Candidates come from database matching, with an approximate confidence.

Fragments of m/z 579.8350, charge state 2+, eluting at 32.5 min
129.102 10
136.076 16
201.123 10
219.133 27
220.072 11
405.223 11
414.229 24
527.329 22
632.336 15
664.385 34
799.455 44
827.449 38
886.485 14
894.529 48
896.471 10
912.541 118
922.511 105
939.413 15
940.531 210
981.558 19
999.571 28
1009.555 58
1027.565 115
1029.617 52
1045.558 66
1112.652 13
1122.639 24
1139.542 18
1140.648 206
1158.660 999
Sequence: EIRKHYLSL - 99%
Modified residues: none | Theoretical neutral mass: 1157.6557 Da | Mass error: -0.2 ppm | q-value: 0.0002 | From protein: AT-rich interactive domain-containing protein 4B (ARID4B, Q4LE39) | Location: 1242-1250
Fragment matches:
219.133,y2
632.336,y5
1029.617,y8
527.329,b4
664.385,b5
827.449,b6
414.229,b6^2+
940.531,b7
1027.565,b8
201.123,y2-H2O
405.223,b6-H2O^2+
1009.555,b8-H2O
799.455,a6
912.541,a7
999.571,a8
1158.660,parent
136.076,immonium Y

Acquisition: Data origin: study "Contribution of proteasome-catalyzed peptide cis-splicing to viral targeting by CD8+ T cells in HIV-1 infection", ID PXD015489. The biological material was derived from Homo sapiens. Conditions of this sample: strain: C8166; material: T cell line cells; treatment: HIV-1 IIIB infection; extract: HLA class I-bound peptides (W6/32 immunoprecipitation). Digestion protocol: none (no protease). Instrument | Orbitrap Fusion Lumos.